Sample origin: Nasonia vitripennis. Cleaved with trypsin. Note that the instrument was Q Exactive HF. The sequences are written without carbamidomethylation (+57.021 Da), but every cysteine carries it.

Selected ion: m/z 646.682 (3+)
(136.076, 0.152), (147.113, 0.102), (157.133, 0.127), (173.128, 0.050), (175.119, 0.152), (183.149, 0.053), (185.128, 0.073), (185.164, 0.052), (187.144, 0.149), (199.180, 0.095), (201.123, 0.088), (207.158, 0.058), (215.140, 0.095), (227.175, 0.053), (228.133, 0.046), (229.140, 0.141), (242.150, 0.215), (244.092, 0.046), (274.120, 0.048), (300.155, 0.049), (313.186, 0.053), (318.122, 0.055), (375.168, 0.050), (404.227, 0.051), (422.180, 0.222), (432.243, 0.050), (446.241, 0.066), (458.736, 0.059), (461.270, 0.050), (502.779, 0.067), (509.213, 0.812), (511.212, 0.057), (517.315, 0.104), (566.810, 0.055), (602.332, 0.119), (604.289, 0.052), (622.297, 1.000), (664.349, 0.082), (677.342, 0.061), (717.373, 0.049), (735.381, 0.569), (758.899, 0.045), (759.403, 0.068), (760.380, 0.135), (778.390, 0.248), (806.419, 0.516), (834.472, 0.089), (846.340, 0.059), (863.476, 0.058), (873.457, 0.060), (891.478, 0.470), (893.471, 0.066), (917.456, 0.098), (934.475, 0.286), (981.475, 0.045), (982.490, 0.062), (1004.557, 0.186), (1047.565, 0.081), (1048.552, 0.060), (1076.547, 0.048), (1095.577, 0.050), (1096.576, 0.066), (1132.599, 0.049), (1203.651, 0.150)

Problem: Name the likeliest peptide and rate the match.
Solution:
* KFQLCTILQALLSSCR, firm, 99%

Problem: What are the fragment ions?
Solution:
int. AL-CO	157.13
int. LS-CO	173.13
y1	175.12
int. AL	185.13
int. TI-CO	187.14
int. IL-CO	199.18
int. LS	201.12
int. TI	215.14
int. IL	227.18
int. QL	242.15
int. LC	274.12
int. LQA	313.19
y2-NH3	318.12
int. LCT	375.17
b3	404.23
y3	422.18
b7++	446.24
y8-H2O++	458.74
b8++	502.78
y4	509.21
b4	517.32
b9++	566.81
b10++	602.33
y5-H2O	604.29
y5	622.30
b5	677.34
y6-H2O	717.37
y6	735.38
y13-H2O++	758.90
y13-H2O++ isotope	759.40
b6-H2O	760.38
b6	778.39
y7	806.42
a7	863.48
b7-H2O	873.46
b7	891.48
y8-NH3	917.46
y8	934.48
b8	1004.56
y9	1047.57
b10	1203.65

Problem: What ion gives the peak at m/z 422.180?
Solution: Peak at m/z 422.180, assigned y3: the last 3 residues (SCR), charge 1+.

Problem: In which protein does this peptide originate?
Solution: Neurochondrin-like protein (103316962, A0A7M7M241), residues 215 to 230.

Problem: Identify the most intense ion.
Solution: m/z 622.297 is assigned as y5, that is, the last 5 residues (LSSCR), charge 1+.

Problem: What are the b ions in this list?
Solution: b3, b4, b5, b6, b7, b8, b9 and b10.